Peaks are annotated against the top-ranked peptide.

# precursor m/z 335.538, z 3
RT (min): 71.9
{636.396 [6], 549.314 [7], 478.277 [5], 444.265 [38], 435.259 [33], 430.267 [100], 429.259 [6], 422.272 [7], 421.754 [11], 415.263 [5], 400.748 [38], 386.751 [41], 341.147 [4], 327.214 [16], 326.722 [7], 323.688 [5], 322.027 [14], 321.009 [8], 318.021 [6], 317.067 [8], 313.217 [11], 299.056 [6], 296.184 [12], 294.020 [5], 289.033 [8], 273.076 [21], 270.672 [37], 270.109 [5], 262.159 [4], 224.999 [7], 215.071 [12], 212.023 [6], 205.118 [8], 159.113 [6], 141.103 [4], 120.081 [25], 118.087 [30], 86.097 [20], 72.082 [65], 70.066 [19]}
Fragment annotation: 118.087 y1 +V, 205.118 y2 +S, 327.214 b3 +RLG, 270.672 b5++ +GR, 400.748 b7++ +LF, 444.265 b8++ +S, 262.159 b5-NH3++, 636.396 b6-NH3, 435.259 b8-H2O++, 72.082 imm V, 86.097 imm L/I, 120.081 imm F
Rank 1: RLGGRLFSV
Probability correct: 70%
Close rivals: RGRIAVFSV [30%]
Different peptides fit this precursor.
Observed mass: 1003.592 Da

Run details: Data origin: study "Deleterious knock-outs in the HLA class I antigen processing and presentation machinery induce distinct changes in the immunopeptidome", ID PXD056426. The sample material stems from Homo sapiens. Sample details: strain: HAP1; material: cultured cells; extract: HLA class I immunopeptides (W6/32 immunoprecipitation). No protease was used to prepare these peptides. Spectra were recorded on Q Exactive HF using HCD fragmentation.